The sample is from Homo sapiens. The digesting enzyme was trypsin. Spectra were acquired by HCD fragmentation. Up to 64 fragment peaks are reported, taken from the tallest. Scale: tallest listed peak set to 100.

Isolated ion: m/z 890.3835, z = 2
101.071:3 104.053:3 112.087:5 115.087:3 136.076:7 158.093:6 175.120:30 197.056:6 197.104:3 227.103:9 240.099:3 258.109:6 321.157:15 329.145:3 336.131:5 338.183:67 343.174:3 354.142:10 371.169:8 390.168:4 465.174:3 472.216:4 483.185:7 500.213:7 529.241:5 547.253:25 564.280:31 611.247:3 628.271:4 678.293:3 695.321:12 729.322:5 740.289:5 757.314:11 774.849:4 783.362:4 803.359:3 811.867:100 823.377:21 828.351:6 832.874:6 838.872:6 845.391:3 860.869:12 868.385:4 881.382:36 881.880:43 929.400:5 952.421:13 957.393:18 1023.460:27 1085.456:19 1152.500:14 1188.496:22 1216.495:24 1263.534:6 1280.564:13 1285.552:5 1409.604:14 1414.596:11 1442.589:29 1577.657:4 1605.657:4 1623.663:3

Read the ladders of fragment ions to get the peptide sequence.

Precursor neutral mass is 1778.752 Da (m/z 890.3835, charge state 2+).

Reading from the C-terminal end, the y series starts at water plus a proton (19.018):
y1 175.120: +156.102 = R
y2 338.183: +163.063 = Y
y4 564.280: +226.097 = perhaps E + P (order unknown)
y5 695.321: +131.041 = M
y6 823.377: +128.056 = Q
y7 952.421: +129.044 = E
y8 1023.460: +71.039 = A
y9 1152.500: +129.040 = E
y10 1280.564: +128.064 = Q
y11 1409.604: +129.040 = E
Gap between the last y ion and the whole peptide (MH+): 370.16 = an unresolved gap

Stepping through the b ions from the N-terminus, beginning from a proton (1.007):
b? 371.169: +370.162 = an unresolved gap
b? 500.213: +129.044 = E
b? 628.271: +128.058 = Q
b? 757.314: +129.043 = E
b? 828.351: +71.037 = A
b? 957.393: +129.042 = E
b? 1085.456: +128.063 = Q
b? 1216.495: +131.039 = M
b? 1442.589: +226.094 = perhaps E + P (order unknown)
b? 1605.657: +163.068 = Y
From the last b ion to the whole peptide (MH+ - H2O): 156.09 = R

These steps get as far as [370.162]EQEAEQM[226.094]YR, leaving the gaps open.

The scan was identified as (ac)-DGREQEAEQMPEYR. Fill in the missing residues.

370.162 = (ac)-DGR (calculated 370.160)
226.094 = PE (calculated 226.095)
Whole peptide: calculated 1778.753 Da, measured 1778.752.

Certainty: 0.99
Explained peaks:
- Q immonium, 101.071
- M immonium, 104.053
- R-NH3 immonium, 112.087
- Y immonium, 136.076
- y1-NH3, 158.093
- y1, 175.120
- b2-H2O, 197.056
- PE internal, 227.103
- EQ-H2O internal, 240.099
- EQ internal, 258.109
- y2-NH3, 321.157
- QEA internal, 329.145
- y2, 338.183
- a3, 343.174
- b3-NH3, 354.142
- b3, 371.169
- PEY internal, 390.168
- a4, 472.216
- b4-NH3, 483.185
- b4, 500.213
- y4-NH3, 547.253
- y4, 564.280
- b5-NH3, 611.247
- b5, 628.271
- y5-NH3, 678.293
- y5, 695.321
- a6, 729.322
- b6-NH3, 740.289
- b6, 757.314
- y12-NH3++, 774.849
- y12++, 783.362
- y13-NH3++, 803.359
- y13++, 811.867
- y6, 823.377
- b7, 828.351
- prec-H2O++, 881.382
- prec-NH3++, 881.880
- a8, 929.400
- y7, 952.421
- b8, 957.393
- y8, 1023.460
- b9, 1085.456
- y9, 1152.500
- a10, 1188.496
- b10, 1216.495
- y10-NH3, 1263.534
- y10, 1280.564
- y11, 1409.604
- a12, 1414.596
- b12, 1442.589
- a13, 1577.657
- b13, 1605.657